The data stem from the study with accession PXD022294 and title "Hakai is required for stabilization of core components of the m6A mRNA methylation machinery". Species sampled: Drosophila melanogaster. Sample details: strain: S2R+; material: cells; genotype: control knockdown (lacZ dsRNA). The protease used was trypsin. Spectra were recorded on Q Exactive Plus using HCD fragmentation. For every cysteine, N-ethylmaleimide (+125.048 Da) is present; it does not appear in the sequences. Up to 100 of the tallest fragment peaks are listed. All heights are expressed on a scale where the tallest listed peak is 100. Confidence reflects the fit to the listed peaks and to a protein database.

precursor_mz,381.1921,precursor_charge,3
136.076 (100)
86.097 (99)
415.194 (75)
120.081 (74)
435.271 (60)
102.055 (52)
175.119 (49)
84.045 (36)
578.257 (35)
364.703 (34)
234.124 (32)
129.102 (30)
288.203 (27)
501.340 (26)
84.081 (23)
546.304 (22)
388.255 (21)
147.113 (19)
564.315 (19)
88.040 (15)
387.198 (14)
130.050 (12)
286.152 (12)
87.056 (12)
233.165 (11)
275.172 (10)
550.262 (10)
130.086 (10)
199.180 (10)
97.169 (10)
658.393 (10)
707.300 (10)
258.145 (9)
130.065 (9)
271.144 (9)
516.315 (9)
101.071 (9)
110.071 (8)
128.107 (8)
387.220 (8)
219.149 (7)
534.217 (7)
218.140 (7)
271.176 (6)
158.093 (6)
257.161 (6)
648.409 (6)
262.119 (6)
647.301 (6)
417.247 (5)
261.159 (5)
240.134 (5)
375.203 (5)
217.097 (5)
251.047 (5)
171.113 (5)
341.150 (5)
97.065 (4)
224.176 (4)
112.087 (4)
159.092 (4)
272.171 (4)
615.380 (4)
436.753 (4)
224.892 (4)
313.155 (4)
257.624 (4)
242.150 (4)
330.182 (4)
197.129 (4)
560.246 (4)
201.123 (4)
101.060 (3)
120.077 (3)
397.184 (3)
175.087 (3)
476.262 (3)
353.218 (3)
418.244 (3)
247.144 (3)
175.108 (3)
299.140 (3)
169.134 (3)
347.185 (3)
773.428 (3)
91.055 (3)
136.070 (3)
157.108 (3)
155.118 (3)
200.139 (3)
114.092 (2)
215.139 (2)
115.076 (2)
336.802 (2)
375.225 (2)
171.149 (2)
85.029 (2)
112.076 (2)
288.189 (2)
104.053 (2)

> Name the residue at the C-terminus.
R, arginine.

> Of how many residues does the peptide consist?
Residue count: 8.

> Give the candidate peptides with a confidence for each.
REEYEFLR (0.99)

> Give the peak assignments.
[(136.076, "Y immonium"), (86.097, "L/I immonium"), (415.194, "b3"), (120.081, "F immonium"), (435.271, "y3"), (102.055, "E immonium"), (175.119, "y1"), (84.045, "E-H2O immonium"), (578.257, "b4"), (288.203, "y2"), (546.304, "y4-H2O"), (564.315, "y4"), (387.198, "a3"), (286.152, "b2"), (233.165, "FL-CO internal"), (550.262, "a4"), (707.300, "b5"), (218.140, "y3^2"), (271.176, "y2-NH3"), (158.093, "y1-NH3"), (261.159, "FL internal"), (112.087, "R-NH3 immonium"), (560.246, "b4-H2O"), (397.184, "b3-H2O"), (418.244, "y3-NH3"), (157.108, "y1-H2O")]